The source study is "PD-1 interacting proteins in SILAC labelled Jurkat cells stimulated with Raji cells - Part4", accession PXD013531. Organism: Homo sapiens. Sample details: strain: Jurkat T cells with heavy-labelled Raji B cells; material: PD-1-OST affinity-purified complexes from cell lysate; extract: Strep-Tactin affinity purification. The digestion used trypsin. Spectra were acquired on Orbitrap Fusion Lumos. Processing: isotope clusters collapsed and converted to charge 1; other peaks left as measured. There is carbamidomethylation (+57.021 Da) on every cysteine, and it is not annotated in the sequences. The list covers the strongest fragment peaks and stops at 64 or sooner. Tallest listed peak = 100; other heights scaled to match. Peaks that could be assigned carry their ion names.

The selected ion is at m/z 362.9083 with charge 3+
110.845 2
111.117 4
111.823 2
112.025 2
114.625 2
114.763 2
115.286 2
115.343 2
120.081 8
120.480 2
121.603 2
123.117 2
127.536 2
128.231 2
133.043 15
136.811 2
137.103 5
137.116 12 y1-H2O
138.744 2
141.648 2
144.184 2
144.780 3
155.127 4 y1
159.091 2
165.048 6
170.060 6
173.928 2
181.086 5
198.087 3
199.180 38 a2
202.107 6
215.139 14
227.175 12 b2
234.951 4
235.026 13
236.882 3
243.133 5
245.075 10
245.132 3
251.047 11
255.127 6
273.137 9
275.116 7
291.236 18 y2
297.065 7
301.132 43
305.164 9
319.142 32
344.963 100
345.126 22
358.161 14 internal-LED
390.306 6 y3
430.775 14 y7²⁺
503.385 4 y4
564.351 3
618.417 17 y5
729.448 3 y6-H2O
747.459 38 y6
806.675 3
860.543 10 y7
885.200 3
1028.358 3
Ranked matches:
* LLLEDLVK(+8)K(+8) (0.99)
Modifications: a heavy SILAC label on K8 and a heavy SILAC label on K9
Molecular formula: C38[13C]12H91N7[15N]4O14
Calculated monoisotopic mass: 1085.7031 Da
Intensity explained: 32%
Bonds covered: 7 of 8
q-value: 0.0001
Taxon: Homo sapiens
Precursor neutral mass: 1085.703 Da
Stretches of unproven order: none